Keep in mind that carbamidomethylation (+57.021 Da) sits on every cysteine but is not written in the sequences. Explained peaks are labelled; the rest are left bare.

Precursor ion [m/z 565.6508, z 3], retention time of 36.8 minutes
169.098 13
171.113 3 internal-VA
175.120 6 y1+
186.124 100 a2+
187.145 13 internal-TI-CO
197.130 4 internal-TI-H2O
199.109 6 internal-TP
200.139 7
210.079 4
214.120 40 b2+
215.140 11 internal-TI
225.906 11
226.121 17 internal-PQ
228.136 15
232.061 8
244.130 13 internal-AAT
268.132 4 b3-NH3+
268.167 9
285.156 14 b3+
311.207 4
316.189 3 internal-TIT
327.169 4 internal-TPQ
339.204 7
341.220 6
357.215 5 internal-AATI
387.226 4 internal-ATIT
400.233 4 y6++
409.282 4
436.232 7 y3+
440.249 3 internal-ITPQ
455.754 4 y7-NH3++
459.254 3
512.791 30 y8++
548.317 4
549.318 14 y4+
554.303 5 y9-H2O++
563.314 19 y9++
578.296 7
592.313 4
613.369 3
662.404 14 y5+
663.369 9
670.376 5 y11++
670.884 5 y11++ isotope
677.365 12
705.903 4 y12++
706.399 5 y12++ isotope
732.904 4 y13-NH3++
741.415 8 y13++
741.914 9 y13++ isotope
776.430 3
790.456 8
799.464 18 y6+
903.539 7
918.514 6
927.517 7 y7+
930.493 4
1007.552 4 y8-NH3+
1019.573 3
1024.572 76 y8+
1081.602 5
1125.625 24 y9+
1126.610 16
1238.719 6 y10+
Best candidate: NVAATITPQHLLFNR
Confidence: very strong
Modified residues: none | Chemical formula: C76H123N23O21 | Calculated mass: 1693.9264 Da | Mass error: +2.5 ppm | Matched intensity: 74% | Cleavages seen: 12 of 14 | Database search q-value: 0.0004 | Order taken from the database: N1-V2, F13-N14

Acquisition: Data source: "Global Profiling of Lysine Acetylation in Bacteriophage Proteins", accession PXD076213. Digestion of the proteins employed trypsin. Mass spectrometer Q Exactive HF, fragmentation HCD.